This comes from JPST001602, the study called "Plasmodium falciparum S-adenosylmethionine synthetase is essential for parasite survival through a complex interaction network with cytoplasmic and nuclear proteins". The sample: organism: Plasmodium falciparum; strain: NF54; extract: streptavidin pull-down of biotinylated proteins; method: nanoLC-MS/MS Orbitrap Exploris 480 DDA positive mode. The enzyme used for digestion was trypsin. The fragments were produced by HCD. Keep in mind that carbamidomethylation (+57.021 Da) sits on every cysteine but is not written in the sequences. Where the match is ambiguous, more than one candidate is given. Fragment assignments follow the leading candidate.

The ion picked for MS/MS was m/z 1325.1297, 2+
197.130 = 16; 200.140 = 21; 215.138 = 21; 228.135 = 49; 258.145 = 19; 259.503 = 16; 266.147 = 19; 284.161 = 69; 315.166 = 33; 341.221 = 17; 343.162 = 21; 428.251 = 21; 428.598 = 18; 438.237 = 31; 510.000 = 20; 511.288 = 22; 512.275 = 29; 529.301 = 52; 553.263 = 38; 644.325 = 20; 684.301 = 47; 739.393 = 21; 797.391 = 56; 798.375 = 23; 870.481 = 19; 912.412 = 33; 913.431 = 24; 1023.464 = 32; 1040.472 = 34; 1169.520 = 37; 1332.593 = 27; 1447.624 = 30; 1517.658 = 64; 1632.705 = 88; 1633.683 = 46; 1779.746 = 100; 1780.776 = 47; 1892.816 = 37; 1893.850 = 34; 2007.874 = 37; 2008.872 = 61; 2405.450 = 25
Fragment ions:
  197.130 b2-H2O
  200.140 int(IN-CO)
  215.138 b2
  228.135 int(IN)
  258.145 y2-NH3
  284.161 b3-H2O
  315.166 int(SIN)
  341.221 int(INL)
  343.162 int(NLD)
  428.251 int(SINL)
  438.237 y3
  511.288 b5-H2O
  512.275 b5-NH3
  529.301 b5
  553.263 y4
  684.301 y5
  739.393 b7-H2O
  797.391 y6
  870.481 b8
  912.412 y7
  1023.464 y8-NH3
  1040.472 y8
  1169.520 y9
  1332.593 y10
  1517.658 y12
  1632.705 y13
  1779.746 y14
  1892.816 y15
  2007.874 y16
  2008.872 y16 isotope
Assignment: ITSINLDLFDANYEQDLMDYQK, probability 0.99
Modified residues: none; Chemical formula: C117H177N27O41S; Calculated monoisotopic mass: 2648.2316 Da; Precursor neutral mass: 2648.245 Da